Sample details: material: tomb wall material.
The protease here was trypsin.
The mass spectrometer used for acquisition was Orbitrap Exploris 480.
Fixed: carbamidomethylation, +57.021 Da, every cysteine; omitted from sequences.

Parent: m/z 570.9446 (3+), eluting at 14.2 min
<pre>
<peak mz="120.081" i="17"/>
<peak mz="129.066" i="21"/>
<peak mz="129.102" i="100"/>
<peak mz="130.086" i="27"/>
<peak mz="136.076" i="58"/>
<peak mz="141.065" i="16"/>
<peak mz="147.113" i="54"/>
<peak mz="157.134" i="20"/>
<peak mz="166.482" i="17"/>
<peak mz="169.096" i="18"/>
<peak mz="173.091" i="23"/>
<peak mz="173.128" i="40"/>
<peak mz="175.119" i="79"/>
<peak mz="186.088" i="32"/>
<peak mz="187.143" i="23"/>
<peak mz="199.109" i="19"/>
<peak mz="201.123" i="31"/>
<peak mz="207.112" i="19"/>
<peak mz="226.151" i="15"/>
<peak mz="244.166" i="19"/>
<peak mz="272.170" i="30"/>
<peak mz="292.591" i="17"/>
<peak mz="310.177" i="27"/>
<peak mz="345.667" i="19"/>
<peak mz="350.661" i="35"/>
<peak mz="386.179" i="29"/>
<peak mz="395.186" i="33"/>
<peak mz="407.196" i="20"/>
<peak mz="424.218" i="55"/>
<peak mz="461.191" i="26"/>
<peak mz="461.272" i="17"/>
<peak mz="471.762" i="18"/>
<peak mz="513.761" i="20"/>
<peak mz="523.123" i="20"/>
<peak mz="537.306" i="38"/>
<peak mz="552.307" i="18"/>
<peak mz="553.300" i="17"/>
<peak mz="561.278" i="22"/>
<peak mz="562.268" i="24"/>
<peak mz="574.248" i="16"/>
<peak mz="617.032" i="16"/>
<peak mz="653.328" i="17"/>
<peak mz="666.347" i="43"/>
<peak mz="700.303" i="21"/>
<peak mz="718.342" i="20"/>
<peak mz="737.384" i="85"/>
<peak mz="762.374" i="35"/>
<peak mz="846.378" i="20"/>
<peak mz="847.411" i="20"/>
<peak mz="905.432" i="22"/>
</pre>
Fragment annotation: AG internal at 129.066, y1-H2O at 129.102, y1-NH3 at 130.086, imm(Y) at 136.076, y1 at 147.113, TA internal at 173.091, GQ internal at 186.088, y2 at 310.177, b7-H2O++ at 350.661, b8-H2O++ at 386.179, b8++ at 395.186, y3-NH3 at 407.196, y3 at 424.218, b4 at 461.191, y4 at 537.306, y5 at 666.347, y6 at 737.384, b9 at 846.378, y8-NH3 at 905.432
Sequence: GHHEVGTAGQAEINYK, 0.99
Explained intensity: 52%; Measured neutral mass: 1709.812 Da; Order not shown by the fragments: G1-E4, V5-A8